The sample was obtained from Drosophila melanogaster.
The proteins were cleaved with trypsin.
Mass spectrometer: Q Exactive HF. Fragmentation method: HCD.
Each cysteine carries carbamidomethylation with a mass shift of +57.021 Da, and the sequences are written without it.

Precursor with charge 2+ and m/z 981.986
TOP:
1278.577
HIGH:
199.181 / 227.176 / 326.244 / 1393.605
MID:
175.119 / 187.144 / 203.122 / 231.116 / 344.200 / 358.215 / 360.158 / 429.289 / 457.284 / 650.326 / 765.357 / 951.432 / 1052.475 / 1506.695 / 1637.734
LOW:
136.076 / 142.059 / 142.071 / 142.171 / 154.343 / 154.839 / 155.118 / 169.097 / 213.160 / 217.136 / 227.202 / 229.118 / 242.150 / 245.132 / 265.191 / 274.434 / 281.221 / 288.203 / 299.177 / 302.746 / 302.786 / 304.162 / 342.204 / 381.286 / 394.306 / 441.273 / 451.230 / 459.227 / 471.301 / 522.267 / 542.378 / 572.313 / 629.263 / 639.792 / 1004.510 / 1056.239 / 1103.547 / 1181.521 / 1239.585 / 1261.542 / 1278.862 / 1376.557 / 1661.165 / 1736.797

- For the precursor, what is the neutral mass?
  1961.957 Da, i.e. (m/z − 1.00728) × 2.

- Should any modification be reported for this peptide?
  No reportable modification.

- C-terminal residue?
  Arginine, i.e. R.

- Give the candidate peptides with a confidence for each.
  LLVMIDPETWDQAFER [99%]

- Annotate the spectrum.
  y1 175.12, y2 304.16, y3 451.23, y4 522.27, y5 650.33, y6 765.36, y7 951.43, y8 1052.48, y9 1181.52, y10 1278.58, y10^2 639.79, y11 1393.61, y12 1506.70, y13 1637.73, y14 1736.80, b2 227.18, b3 326.24, b4 457.28, y10-NH3 1261.54, a2 199.18, a4 429.29, int. VM-CO 203.12, int. LV 213.16, int. MI-CO 217.14, int. ID 229.12, int. VM 231.12, int. MI 245.13, int. LVM 344.20, int. MID 360.16, int. VMID 459.23